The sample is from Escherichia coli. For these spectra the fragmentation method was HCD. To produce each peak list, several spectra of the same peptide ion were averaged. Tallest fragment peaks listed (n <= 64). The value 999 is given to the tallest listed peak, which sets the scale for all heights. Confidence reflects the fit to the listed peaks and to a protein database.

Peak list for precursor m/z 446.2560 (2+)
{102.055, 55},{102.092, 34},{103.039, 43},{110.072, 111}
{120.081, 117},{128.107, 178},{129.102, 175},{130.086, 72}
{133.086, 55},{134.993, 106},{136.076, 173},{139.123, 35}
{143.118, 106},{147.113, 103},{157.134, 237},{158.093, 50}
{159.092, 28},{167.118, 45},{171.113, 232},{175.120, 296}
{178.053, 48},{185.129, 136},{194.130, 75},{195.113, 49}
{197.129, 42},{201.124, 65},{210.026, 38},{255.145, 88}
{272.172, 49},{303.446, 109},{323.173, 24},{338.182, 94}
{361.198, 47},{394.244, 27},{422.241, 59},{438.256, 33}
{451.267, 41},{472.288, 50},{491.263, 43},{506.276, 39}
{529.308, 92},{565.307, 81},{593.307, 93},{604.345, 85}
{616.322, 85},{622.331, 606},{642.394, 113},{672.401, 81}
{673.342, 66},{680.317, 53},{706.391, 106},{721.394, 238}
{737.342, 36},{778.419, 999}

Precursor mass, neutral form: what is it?
The value is 890.497 Da, the product of (m/z − 1.00728) and 2.

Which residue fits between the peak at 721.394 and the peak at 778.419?
For a gap of 57.025, the match is glycine (G), with residue mass 57.021.

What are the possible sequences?
IGVGNLYR, 99%

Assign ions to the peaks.
136.076	immonium Y
143.118	a2
158.093	y1-NH3
171.113	b2
175.120	y1
338.182	y2
361.198	y6(2+)
451.267	y3
565.307	y4
622.331	y5
721.394	y6
778.419	y7

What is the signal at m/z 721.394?
The ion at m/z 721.394 is y6, corresponding to the last 6 residues (VGNLYR), charge 1+.

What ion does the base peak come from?
The annotation at m/z 778.419 is y7, which stands for the last 7 residues (GVGNLYR), charge 1+.